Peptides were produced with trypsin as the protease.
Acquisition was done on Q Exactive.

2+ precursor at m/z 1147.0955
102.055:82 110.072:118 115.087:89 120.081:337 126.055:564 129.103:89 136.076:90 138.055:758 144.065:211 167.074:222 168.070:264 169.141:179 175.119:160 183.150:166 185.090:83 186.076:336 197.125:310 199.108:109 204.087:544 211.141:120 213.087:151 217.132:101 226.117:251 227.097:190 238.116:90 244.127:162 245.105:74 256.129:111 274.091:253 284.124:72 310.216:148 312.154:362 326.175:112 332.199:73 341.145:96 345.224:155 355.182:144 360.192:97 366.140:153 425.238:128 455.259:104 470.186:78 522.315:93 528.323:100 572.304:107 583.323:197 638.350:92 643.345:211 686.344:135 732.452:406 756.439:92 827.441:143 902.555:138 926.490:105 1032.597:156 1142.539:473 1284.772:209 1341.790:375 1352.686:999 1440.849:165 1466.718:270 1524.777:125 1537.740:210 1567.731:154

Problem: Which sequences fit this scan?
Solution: DPVIFALANPIPEVMPEDVAR (99%)

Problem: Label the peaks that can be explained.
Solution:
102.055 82 imm. E
110.072 118 ?
115.087 89 ?
120.081 337 imm. F
126.055 564 ?
129.103 89 ?
136.076 90 ?
138.055 758 ?
144.065 211 ?
167.074 222 ?
168.070 264 ?
169.141 179 ?
175.119 160 y1+
183.150 166 ?
185.090 83 a2+
186.076 336 ?
197.125 310 ?
199.108 109 ?
204.087 544 ?
211.141 120 ?
213.087 151 b2+
217.132 101 ?
226.117 251 ?
227.097 190 ?
238.116 90 ?
244.127 162 ?
245.105 74 ?
256.129 111 ?
274.091 253 ?
284.124 72 ?
310.216 148 ?
312.154 362 b3+
326.175 112 ?
332.199 73 ?
341.145 96 ?
345.224 155 y3+
355.182 144 ?
360.192 97 ?
366.140 153 ?
425.238 128 b4+
455.259 104 ?
470.186 78 ?
522.315 93 ?
528.323 100 ?
572.304 107 b5+
583.323 197 ?
638.350 92 ?
643.345 211 b6+
686.344 135 y6+
732.452 406 ?
756.439 92 b7+
827.441 143 ?
902.555 138 ?
926.490 105 ?
1032.597 156 ?
1142.539 473 y10+
1284.772 209 ?
1341.790 375 ?
1352.686 999 y12+
1440.849 165 ?
1466.718 270 y13+
1524.777 125 ?
1537.740 210 y14+
1567.731 154 ?

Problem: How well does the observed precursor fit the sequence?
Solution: The m/z calculates to 1147.0985, so the error is -2.6 ppm.

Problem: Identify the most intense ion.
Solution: Identity of m/z 1352.686: y12+ - the last 12 residues (PIPEVMPEDVAR), charge 1+.

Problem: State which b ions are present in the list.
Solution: b2, b3, b4, b5, b6 and b7.

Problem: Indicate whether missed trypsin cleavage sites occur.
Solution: No site was missed.